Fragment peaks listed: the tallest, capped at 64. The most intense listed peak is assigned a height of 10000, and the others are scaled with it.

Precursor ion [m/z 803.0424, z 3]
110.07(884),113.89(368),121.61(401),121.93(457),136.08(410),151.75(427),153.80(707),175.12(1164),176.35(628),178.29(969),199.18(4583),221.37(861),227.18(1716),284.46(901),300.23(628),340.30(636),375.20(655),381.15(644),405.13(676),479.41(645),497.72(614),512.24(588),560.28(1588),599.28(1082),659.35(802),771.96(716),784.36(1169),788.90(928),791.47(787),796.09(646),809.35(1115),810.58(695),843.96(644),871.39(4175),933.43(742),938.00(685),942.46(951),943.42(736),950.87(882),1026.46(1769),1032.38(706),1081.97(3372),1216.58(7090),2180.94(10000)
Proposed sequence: LLEGEDAH[Carbamidomethyl]LSSQQASGQSYSSR - 30% or LLEGED[Carbamidomethyl]AHLSSQQASGQSYSSR - 5%
Same sequence; the site is what is uncertain.
Ions assigned, taking the likeliest candidate:
110.07(884) [imm. H],113.89(368) [none],121.61(401) [none],121.93(457) [none],136.08(410) [imm. Y],151.75(427) [none],153.80(707) [none],175.12(1164) [y1],176.35(628) [none],178.29(969) [none],199.18(4583) [a2],221.37(861) [none],227.18(1716) [b2],284.46(901) [none],300.23(628) [none],340.30(636) [none],375.20(655) [none],381.15(644) [internal DAH[Carbamidomethyl]],405.13(676) [none],479.41(645) [none],497.72(614) [none],512.24(588) [y4],560.28(1588) [none],599.28(1082) [y5],659.35(802) [none],771.96(716) [none],784.36(1169) [y7],788.90(928) [none],791.47(787) [none],796.09(646) [none],809.35(1115) [none],810.58(695) [none],843.96(644) [none],871.39(4175) [y8],933.43(742) [y17(2+)],938.00(685) [none],942.46(951) [none],943.42(736) [none],950.87(882) [none],1026.46(1769) [y19(2+)],1032.38(706) [none],1081.97(3372) [y20-18(2+)],1216.58(7090) [none],2180.94(10000) [y20]

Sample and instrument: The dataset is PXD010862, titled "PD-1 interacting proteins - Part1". The sample originates from Mus musculus. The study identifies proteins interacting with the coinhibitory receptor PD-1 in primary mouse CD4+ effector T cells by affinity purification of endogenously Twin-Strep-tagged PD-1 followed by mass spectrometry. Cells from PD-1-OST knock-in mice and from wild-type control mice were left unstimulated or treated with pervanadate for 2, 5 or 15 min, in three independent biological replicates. Sample conditions: material: CD4+ effector T cells; extract: Strep-Tactin affinity purification of PD-1 complexes. Enzymatic digestion was performed using trypsin. These spectra were measured on Orbitrap Fusion Lumos. Fragment m/z values are singly charged equivalents where a charge could be assigned, and as recorded otherwise.